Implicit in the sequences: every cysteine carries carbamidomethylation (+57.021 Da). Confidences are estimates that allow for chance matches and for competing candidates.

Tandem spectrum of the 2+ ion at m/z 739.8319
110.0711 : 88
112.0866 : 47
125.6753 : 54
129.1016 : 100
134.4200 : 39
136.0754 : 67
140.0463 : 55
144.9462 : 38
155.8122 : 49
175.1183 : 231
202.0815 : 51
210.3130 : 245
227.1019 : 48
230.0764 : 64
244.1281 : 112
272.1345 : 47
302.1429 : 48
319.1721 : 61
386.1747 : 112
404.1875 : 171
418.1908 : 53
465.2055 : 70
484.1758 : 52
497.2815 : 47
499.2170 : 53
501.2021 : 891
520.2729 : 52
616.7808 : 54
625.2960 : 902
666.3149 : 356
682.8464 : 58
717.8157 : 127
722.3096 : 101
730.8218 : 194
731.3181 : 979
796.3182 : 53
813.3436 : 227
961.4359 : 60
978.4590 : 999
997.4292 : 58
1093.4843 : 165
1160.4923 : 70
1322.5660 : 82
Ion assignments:
175.1183	y1
319.1721	y3
666.3149	y6
978.4590	y9
1093.4843	y10
625.2960	y11(2+)
230.0764	b2
386.1747	b3
501.2021	b4
813.3436	b7
997.4292	b9
499.2170	b9(2+)
1160.4923	b10
302.1429	y3-17
465.2055	y4-17
961.4359	y9-17
616.7808	y11-17(2+)
484.1758	b4-17
796.3182	b7-17
202.0815	a2
730.8218	parent-18(2+)
731.3181	parent-17(2+)
272.1345	int(DR)
112.0866	imm. R-17
136.0754	imm. Y
Call: NDRDPTNPSYSGR (0.99)
Chemical formula: C59H91N21O24 | Calculated monoisotopic mass: 1477.6546 Da | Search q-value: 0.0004 | Protein: Uncharacterized protein LOC116288607 (LOC116288607, A0A6P8HF99) | Position in protein: 186-198 | Precursor neutral mass: 1477.649 Da

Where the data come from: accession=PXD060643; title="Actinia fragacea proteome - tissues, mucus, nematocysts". The sample was taken from Actinia fragacea. Sample details: extract: SDT buffer protein extract, trypsin digest. enzyme=trypsin. Acquired on Q Exactive HF.